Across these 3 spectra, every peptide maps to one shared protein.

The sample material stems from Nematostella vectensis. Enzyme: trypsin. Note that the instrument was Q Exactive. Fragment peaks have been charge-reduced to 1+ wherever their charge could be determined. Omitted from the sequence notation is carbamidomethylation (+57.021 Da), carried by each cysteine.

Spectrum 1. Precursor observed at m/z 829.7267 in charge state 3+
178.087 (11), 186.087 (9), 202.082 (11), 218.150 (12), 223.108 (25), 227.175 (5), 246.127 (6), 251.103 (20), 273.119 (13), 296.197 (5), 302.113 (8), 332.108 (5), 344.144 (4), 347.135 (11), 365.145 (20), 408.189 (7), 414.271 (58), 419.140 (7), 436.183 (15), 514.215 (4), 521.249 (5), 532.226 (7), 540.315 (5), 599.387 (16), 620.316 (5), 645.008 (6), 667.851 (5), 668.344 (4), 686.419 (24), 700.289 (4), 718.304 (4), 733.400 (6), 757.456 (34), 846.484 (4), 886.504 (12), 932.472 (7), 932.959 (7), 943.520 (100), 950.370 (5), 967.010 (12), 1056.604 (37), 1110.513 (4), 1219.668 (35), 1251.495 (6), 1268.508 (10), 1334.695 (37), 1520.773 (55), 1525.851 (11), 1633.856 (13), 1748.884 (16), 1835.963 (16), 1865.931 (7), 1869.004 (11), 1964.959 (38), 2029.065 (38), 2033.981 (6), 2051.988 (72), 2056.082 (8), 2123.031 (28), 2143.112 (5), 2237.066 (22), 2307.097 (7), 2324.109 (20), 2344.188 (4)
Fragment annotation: 218.150 y2 +AK, 414.271 y4 +PV, 599.387 y6 +GK, 686.419 y7 +S, 757.456 y8 +A, 886.504 y9 +E, 943.520 y10 +G, 1056.604 y11 +L, 1219.668 y12 +Y, 1334.695 y13 +D, 667.851 y13++, 1520.773 y14 +W, 1633.856 y15 +L, 1748.884 y16 +D, 1964.959 y18 +TD, 2051.988 y19 +S, 2123.031 y20 +A, 2237.066 y21 +N, 2324.109 y22 +S, 251.103 b2 +YS, 365.145 b3 +N, 436.183 b4 +A, 1268.508 b11, 2033.981 y19-H2O, 347.135 b3-H2O, 950.370 b9-NH3, 223.108 a2, 408.189 a4, 186.087 internal NA, 202.082 internal SN, 273.119 internal SNA, 302.113 internal WD, 332.108 internal TDD, 344.144 internal DDL, 419.140 internal STDD
Peptide candidates:
1) YSNASTDDLWDYLGEASGKPVAK (confidence 99%)

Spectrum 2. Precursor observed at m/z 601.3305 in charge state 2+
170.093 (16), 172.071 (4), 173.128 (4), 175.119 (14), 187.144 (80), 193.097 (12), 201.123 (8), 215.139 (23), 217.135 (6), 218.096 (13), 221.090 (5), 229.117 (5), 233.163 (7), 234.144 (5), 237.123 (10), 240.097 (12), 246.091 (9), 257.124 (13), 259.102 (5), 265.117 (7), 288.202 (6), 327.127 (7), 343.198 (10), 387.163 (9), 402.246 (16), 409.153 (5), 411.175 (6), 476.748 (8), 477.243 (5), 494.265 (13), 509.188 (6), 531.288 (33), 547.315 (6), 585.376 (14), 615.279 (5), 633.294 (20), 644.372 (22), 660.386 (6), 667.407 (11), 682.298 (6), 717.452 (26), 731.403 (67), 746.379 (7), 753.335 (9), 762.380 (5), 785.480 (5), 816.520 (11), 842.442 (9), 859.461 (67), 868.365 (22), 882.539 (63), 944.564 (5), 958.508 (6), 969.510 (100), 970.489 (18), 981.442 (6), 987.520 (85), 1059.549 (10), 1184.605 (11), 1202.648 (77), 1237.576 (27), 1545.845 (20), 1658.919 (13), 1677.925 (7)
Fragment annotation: 175.119 y1 +R, 288.202 y2 +I, 402.246 y3 +N, 531.288 y4 +E, 644.372 y5 +L, 731.403 y6 +S, 859.461 y7 +Q, 987.520 y8 +Q, 494.265 y8++, 215.139 b2 +TI, 343.198 b3 +Q, 842.442 y7-NH3, 969.510 y8-H2O, 970.489 y8-NH3, 187.144 a2, 173.128 internal SL-CO, 201.123 internal SL, 257.124 internal QQ
Peptide candidates:
1) TIQQSLENIR (confidence 99%)

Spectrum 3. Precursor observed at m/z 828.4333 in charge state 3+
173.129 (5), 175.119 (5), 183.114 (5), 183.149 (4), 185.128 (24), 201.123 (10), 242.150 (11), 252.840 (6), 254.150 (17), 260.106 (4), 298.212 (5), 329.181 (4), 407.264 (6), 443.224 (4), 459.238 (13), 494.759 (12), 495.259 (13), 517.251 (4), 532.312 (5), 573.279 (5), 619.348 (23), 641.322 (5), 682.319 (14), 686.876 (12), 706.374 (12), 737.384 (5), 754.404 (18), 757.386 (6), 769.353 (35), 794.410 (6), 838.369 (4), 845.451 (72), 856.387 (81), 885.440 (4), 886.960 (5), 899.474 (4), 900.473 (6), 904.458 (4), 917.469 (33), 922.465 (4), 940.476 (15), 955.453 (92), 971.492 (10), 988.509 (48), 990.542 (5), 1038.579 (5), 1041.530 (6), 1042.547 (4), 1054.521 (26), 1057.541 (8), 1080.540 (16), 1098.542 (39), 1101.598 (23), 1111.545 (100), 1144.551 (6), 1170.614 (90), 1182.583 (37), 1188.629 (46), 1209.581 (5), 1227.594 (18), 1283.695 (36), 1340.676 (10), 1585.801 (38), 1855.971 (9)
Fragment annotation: 407.264 y3 +FLK, 682.319 y5 +CD, 769.353 y6 +S, 856.387 y7 +S, 955.453 y8 +V, 1054.521 y9 +V, 1111.545 y10 +G, 1182.583 y11 +A, 641.322 b6, 754.404 b7 +L, 917.469 b8 +Y, 988.509 b9 +A, 1101.598 b10 +L, 1188.629 b11 +S, 838.369 y7-H2O, 737.384 b7-NH3, 971.492 b9-NH3, 1170.614 b11-H2O, 1283.695 b12-H2O, 173.129 internal LS-CO, 183.114 internal LS-H2O, 185.128 internal AL, 201.123 internal LS, 242.150 internal LQ, 329.181 internal SLAG
Peptide candidates:
1) LGLQNDLYALSLAGVVSSCDFLK (confidence 99%)

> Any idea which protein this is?
Aminopeptidase (NEMVEDRAFT_v1g240852, A7RUV9).

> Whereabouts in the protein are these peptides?
YSNASTDDLWDYLGEASGKPVAK (422-444), LGLQNDLYALSLAGVVSSCDFLK (567-589), TIQQSLENIR (833-842).

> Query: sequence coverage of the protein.
The protein has 864 residues and they cover 56 of them (6%).